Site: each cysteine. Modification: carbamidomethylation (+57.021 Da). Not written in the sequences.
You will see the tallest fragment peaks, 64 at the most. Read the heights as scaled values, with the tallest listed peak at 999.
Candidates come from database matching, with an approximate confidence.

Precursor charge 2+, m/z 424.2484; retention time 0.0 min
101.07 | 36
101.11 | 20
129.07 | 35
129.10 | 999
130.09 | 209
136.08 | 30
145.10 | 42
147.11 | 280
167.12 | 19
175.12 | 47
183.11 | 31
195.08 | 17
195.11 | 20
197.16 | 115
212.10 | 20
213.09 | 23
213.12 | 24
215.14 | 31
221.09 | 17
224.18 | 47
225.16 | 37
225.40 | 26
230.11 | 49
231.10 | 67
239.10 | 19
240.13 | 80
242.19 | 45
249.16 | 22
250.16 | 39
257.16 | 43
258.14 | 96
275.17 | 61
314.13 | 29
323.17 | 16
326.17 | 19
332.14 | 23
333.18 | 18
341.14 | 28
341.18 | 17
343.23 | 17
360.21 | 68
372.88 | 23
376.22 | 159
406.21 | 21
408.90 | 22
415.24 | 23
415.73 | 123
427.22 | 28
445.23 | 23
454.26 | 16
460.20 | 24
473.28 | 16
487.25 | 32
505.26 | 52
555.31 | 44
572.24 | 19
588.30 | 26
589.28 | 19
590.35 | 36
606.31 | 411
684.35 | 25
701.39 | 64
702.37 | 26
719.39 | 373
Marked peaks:
147.11 → y(1) +K
275.17 → y(2) +Q
376.22 → y(3) +T
505.26 → y(4) +E
606.31 → y(5) +T
719.39 → y(6) +L
242.19 → b(2) +KL
343.23 → b(3) +T
701.39 → b(6) +ETQ
129.10 → y(1)-18
130.09 → y(1)-17
257.16 → y(2)-18
258.14 → y(2)-17
487.25 → y(4)-18
588.30 → y(5)-18
589.28 → y(5)-17
702.37 → y(6)-17
224.18 → b(2)-18
225.16 → b(2)-17
454.26 → b(4)-18
555.31 → b(5)-18
684.35 → b(6)-17
101.11 → a(1)
415.24 → p-18^2
415.73 → p-17^2
212.10 → TQ-18 internal
213.09 → TE-18 internal
215.14 → LT internal
230.11 → TQ internal
231.10 → TE internal
314.13 → TET-18 internal
332.14 → TET internal
445.23 → LTET internal
460.20 → TETQ internal
101.07 → imm(Q)
Matches:
#1 KLTETQK, probability 0.99
Molecular formula: C36H66N10O13 | Error: +1.4 ppm | Cleavages seen: 6 of 6 | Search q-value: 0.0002 | Observed mass: 846.482 Da | Residues the ladder does not order: none

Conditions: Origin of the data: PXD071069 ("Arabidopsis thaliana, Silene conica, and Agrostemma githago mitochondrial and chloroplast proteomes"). Conditions of this sample: organism: Arabidopsis thaliana; strain: Col-0; material: purified chloroplasts from rosette leaves; time: about 9 weeks after sowing; medium: potting mix, short day (10 h light); extract: PreOmics iST lysis, S-trap tryptic digest. Enzyme: trypsin. Setup: Q Exactive HF, HCD.